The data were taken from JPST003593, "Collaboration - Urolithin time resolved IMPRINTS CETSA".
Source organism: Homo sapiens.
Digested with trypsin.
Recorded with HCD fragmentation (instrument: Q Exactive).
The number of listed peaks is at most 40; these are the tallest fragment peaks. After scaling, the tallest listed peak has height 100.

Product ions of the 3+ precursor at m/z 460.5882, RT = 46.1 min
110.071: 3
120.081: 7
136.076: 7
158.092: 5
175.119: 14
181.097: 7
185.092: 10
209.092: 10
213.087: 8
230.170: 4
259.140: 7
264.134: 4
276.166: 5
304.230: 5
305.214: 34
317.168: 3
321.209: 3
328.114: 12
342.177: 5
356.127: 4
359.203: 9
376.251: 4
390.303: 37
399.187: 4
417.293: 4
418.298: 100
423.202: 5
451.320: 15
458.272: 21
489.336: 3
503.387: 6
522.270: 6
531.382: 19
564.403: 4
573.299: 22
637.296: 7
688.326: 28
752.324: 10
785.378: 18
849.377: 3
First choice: (tmtpro)-LIPDDVM(ox)TR
Conf.: 99%
Also possible: nothing close
Modified residues: a TMTpro tag on the N-terminus and oxidation on M7 | Calculated monoisotopic mass: 1378.7451 Da | Precursor error: -1.7 ppm | Matched intensity: 80% | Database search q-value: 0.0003 | Precursor neutral mass: 1378.743 Da | Order not fixed by the main ion series: none
Marked peaks: 175.119 = y(1) +R; 276.166 = y(2) +T; 423.202 = y(3) +M(ox); 522.270 = y(4) +V; 637.296 = y(5) +D; 752.324 = y(6) +D; 849.377 = y(7) +P; 418.298 = b(1) +(tmtpro)-L; 531.382 = b(2) +I; 158.092 = y(1)-17; 259.140 = y(2)-17; 359.203 = y(3)-64; 458.272 = y(4)-64; 573.299 = y(5)-64; 688.326 = y(6)-64; 785.378 = y(7)-64; 390.303 = a(1); 503.387 = a(2); 185.092 = int. PD-28; 213.087 = int. PD; 328.114 = int. PDD; 305.214 = cleaved tag